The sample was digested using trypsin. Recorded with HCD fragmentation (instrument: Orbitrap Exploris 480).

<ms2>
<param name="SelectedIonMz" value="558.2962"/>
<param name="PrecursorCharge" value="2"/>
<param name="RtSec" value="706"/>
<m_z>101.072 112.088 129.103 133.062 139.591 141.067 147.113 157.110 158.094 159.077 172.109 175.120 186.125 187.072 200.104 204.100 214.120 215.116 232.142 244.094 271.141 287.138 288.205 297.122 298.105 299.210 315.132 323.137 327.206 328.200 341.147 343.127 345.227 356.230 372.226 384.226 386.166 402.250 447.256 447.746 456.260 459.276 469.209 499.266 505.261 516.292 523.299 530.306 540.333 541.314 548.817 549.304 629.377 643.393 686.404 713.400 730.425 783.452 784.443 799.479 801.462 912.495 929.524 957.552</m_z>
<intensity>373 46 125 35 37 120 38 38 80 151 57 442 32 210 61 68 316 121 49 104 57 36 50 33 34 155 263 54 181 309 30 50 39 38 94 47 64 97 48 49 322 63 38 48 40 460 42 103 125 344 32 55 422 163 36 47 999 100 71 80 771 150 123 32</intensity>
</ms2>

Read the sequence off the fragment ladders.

Precursor (2+) at m/z 558.2962: neutral mass 1114.578 Da.

The y-ion series, read from the C-terminus, with a start of 19.018 (water plus a proton):
y1 175.120: +156.102 = R
y2 288.205: +113.085 = L/I
y3 402.250: +114.045 = N
y4 516.292: +114.042 = N
y5 629.377: +113.085 = L/I
y6 730.425: +101.048 = T
y7 801.462: +71.037 = A
y8 929.524: +128.062 = Q
End of the y ladder to MH+: 186.06 = possibly W, or A + D, or E + G

We read the b series from the N-terminus, starting from a proton (1.007):
b(n) 187.072: +186.065 = possibly W, or A + D, or E + G
b(n) 315.132: +128.060 = Q
b(n) 386.166: +71.034 = A

The steps fix {186.065}QATLNNLR, where a mass stands for residues that they leave open. L stands for leucine or isoleucine, which have the same mass.

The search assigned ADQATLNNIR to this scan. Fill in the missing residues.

186.065 = AD (calculated 186.064)
Its calculated mass is 1114.573 Da, and the precursor gives 1114.578.

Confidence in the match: near certain, 99%
Fragment matches: 101.072 (imm. Q) | 112.088 (imm. R-NH3) | 157.110 (y1-H2O+) | 158.094 (y1-NH3+) | 159.077 (a2+) | 172.109 (internal QA-CO) | 175.120 (y1+) | 187.072 (b2+) | 200.104 (internal QA) | 244.094 (internal DQ) | 287.138 (a3+) | 288.205 (y2+) | 297.122 (b3-H2O+) | 298.105 (b3-NH3+) | 315.132 (b3+) | 386.166 (b4+) | 402.250 (y3+) | 456.260 (y8-H2O++) | 469.209 (b5-H2O+) | 499.266 (y4-NH3+) | 516.292 (y4+) | 629.377 (y5+) | 713.400 (y6-NH3+) | 730.425 (y6+) | 783.452 (y7-H2O+) | 784.443 (y7-NH3+) | 801.462 (y7+) | 912.495 (y8-NH3+) | 929.524 (y8+)